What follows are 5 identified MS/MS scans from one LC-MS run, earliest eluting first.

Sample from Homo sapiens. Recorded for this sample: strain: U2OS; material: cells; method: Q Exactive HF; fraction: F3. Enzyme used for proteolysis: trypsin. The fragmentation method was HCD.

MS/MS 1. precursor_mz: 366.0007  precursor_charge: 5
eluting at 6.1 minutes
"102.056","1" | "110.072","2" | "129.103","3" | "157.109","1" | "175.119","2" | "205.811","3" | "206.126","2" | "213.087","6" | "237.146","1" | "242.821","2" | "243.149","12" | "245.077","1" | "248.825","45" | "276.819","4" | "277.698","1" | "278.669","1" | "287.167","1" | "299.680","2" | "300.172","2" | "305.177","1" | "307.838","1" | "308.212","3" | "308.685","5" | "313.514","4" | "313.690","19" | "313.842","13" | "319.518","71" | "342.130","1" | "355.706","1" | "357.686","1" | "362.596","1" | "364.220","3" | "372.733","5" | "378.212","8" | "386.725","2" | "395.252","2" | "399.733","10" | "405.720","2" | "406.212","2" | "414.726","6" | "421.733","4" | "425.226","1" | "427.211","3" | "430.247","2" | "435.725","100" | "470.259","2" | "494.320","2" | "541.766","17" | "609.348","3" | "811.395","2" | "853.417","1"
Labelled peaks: {"y4++": 308.212, "y4+++": 205.811, "y5++": 372.733, "y5+++": 248.825, "y6++": 430.247, "y6+++": 287.167, "y7+++": 319.518, "b2++": 157.109, "b5++": 313.690, "b6++": 378.212, "b7++": 435.725, "b9++": 541.766, "y1-H2O+": 129.103, "y5-NH3++": 364.220, "y6-NH3++": 421.733, "y7-NH3++": 470.259, "b3-NH3+": 395.252, "b4-NH3+": 494.320, "b5-NH3+": 609.348, "b5-NH3++": 305.177, "b7-NH3+": 853.417, "b7-NH3++": 427.211, "prec-NH3^5": 362.596, "internal DP": 213.087, "internal DE": 245.077, "internal EDP": 342.130, "imm. E": 102.056}
Assignment: RRVVDEDPDERRRK
Probability: 0.99
Mods: none | Cleavages seen: 7 of 13

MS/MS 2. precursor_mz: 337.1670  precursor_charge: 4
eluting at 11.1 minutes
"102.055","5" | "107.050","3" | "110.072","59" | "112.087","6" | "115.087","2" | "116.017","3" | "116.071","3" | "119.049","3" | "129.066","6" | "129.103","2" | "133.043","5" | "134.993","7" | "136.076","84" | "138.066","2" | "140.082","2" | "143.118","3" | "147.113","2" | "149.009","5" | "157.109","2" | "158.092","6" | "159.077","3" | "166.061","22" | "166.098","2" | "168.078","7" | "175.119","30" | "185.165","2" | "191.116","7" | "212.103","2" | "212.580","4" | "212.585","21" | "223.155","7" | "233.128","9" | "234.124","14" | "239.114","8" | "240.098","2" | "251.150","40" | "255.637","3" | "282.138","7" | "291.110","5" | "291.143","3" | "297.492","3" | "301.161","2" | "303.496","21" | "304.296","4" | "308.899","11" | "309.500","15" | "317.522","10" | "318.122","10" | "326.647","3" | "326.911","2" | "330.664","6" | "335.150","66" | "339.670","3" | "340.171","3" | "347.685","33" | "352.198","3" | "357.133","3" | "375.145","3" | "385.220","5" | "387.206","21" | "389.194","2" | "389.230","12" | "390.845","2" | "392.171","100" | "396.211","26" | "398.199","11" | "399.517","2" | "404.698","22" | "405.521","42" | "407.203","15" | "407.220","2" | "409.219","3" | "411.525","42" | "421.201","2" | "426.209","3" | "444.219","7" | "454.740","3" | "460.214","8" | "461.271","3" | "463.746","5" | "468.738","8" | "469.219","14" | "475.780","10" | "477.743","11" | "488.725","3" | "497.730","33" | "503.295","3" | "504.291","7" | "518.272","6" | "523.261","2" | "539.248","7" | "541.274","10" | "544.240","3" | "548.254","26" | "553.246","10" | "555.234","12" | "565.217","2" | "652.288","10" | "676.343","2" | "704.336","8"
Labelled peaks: {"y1+": 175.119, "y2+": 335.150, "y2++": 168.078, "y3+": 392.171, "y4+": 555.234, "y5+": 652.288, "y5++": 326.647, "y6++": 404.698, "y7++": 469.219, "y8++": 497.730, "y9++": 548.254, "y10+++": 411.525, "b2+": 251.150, "b3+": 352.198, "b4+": 409.219, "b6++": 347.685, "b7++": 396.211, "b8++": 477.743, "y1-H2O+": 157.109, "y1-NH3+": 158.092, "y2-NH3+": 318.122, "y3-NH3+": 375.145, "y7-H2O++": 460.214, "y8-H2O++": 488.725, "y9-H2O++": 539.248, "b7-H2O++": 387.206, "b8-H2O++": 468.738, "a2+": 223.155, "internal TG": 159.077, "internal HT": 239.114, "internal TGER": 444.219, "imm. E": 102.055, "imm. H": 110.072, "imm. R-NH3": 112.087, "imm. C(cam)": 133.043, "imm. Y": 136.076}
Assignment: IHTGERPYGC[Carbamidomethyl]R
Probability: 0.99
Mods: carbamidomethylation on C10 | Cleavages seen: 10 of 10

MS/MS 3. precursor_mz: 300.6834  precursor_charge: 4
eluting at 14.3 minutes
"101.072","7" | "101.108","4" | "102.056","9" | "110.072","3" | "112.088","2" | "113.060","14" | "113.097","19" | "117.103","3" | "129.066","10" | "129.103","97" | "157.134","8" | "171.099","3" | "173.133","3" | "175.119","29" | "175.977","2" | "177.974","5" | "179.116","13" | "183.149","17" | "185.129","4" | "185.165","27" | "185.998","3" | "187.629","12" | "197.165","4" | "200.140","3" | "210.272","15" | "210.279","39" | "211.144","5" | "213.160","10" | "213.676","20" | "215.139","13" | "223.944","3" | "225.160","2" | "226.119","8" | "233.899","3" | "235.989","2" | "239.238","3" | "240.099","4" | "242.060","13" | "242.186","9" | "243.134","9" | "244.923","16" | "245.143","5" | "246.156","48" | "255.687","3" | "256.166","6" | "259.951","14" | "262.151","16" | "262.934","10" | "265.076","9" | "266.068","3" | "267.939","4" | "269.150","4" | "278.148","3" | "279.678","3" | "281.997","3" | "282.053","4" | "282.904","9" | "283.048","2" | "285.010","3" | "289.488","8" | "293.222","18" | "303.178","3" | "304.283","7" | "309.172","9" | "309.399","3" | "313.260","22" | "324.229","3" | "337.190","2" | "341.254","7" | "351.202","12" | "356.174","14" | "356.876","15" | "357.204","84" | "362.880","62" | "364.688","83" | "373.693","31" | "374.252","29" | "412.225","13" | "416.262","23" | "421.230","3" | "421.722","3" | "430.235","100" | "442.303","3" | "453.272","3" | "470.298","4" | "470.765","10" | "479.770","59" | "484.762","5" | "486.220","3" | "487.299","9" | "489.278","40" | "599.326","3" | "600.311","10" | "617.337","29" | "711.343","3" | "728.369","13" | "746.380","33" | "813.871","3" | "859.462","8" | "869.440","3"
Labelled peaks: {"y1+": 175.119, "y2+": 246.156, "y3+": 374.252, "y3++": 187.629, "y4+": 489.278, "y4++": 245.143, "y5+": 617.337, "y5++": 309.172, "y6+": 746.380, "y6++": 373.693, "y7+": 859.462, "y7++": 430.235, "y8++": 479.770, "y9+++": 362.880, "b2+": 242.186, "b3+": 341.254, "y3-NH3++": 179.116, "y5-H2O+": 599.326, "y5-NH3+": 600.311, "y6-H2O+": 728.369, "y6-H2O++": 364.688, "y7-H2O++": 421.230, "y7-NH3++": 421.722, "y8-H2O++": 470.765, "b2-NH3+": 225.160, "b3-NH3+": 324.229, "a3+": 313.260, "internal VL-CO": 185.165, "internal KA": 200.140, "internal VL": 213.160, "internal LE-CO": 215.139, "internal LE": 243.134, "internal KVLE": 470.298, "internal LEQD": 486.220, "imm. Q": 101.072, "imm. K": 101.108, "imm. E": 102.056, "imm. R-NH3": 112.088}
Assignment: IKVLEQDKAR
Probability: 0.99
Mods: none | Cleavages seen: 9 of 9

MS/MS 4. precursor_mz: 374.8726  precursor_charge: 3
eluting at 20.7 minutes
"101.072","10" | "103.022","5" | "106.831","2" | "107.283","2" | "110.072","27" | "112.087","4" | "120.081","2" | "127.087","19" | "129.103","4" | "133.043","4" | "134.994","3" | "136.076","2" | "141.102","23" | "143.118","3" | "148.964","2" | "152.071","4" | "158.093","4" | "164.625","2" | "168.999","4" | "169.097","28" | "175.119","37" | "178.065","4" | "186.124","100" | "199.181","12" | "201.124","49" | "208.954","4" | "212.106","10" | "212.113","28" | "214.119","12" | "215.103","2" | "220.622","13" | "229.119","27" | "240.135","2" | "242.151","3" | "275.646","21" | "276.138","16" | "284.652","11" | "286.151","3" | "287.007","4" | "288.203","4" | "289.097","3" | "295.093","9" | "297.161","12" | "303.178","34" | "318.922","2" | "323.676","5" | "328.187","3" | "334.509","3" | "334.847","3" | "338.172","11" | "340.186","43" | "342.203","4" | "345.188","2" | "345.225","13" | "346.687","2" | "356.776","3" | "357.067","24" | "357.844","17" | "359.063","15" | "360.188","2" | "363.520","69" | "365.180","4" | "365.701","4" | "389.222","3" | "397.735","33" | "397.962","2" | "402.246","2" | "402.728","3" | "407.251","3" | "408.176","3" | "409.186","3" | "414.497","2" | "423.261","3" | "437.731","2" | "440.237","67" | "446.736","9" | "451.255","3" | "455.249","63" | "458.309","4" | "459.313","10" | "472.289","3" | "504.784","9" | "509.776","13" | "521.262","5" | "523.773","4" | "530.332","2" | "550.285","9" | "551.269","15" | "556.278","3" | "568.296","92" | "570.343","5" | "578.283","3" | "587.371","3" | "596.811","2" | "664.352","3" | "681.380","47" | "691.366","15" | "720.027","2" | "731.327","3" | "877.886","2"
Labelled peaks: {"y1+": 175.119, "y2+": 303.178, "y3+": 440.237, "y3++": 220.622, "y4+": 568.296, "y4++": 284.652, "y5+": 681.380, "y6++": 397.735, "y7++": 455.249, "y8++": 504.784, "b2+": 214.119, "y1-NH3+": 158.093, "y2-NH3+": 286.151, "y3-NH3++": 212.106, "y4-H2O+": 550.285, "y4-NH3+": 551.269, "y4-NH3++": 276.138, "y5-NH3+": 664.352, "y6-NH3++": 389.222, "y7-NH3++": 446.736, "a2+": 186.124, "internal DL-CO": 201.124, "internal VD": 215.103, "internal DL": 229.119, "internal IQ": 242.151, "internal VDL": 328.187, "internal DLI": 342.203, "imm. Q": 101.072, "imm. H": 110.072, "imm. R-NH3": 112.087}
Assignment: NVDLIQHQR
Probability: 0.99
Mods: none | Cleavages seen: 8 of 8

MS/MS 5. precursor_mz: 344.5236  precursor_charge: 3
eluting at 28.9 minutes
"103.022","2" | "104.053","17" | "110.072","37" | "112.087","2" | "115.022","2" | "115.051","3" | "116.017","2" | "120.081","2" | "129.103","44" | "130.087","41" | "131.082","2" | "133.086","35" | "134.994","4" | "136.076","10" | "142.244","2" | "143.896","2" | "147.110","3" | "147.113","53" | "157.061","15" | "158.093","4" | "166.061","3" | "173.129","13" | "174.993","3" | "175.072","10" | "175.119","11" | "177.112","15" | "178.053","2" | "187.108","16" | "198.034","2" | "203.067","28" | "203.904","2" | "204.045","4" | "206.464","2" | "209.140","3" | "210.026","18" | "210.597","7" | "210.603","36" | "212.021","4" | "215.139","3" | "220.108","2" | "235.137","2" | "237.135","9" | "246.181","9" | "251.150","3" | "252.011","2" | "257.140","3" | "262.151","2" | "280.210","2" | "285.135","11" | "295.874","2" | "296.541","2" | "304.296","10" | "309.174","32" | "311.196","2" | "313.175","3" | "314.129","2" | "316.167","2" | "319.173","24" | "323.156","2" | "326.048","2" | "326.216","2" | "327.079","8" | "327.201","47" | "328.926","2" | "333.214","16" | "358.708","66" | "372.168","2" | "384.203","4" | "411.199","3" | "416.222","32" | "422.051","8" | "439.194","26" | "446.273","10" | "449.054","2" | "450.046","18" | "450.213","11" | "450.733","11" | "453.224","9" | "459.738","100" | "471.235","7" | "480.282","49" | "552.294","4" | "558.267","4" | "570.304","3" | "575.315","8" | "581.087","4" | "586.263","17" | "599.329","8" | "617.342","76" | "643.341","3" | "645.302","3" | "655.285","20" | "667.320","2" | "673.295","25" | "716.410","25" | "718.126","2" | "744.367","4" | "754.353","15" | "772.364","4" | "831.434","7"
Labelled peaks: {"y1+": 147.113, "y2+": 246.181, "y3+": 333.214, "y4+": 480.282, "y5+": 617.342, "y5++": 309.174, "y6+": 716.410, "y6++": 358.708, "y7+": 831.434, "y7++": 416.222, "y8++": 459.738, "y1-H2O+": 129.103, "y1-NH3+": 130.087, "y5-H2O+": 599.329, "y8-H2O++": 450.733, "a2+": 173.129, "internal SD-CO": 175.072, "internal SV": 187.108, "internal SD": 203.067, "internal VH-CO": 209.140, "internal VH": 237.135, "internal HF-CO": 257.140, "internal HF": 285.135, "internal HFS": 372.168, "internal VHF": 384.203, "internal SDVH": 439.194, "internal VHFS": 471.235, "imm. H": 110.072, "imm. F": 120.081}
Assignment: ISDVHFSVK
Probability: 0.99
Mods: none | Cleavages seen: 8 of 8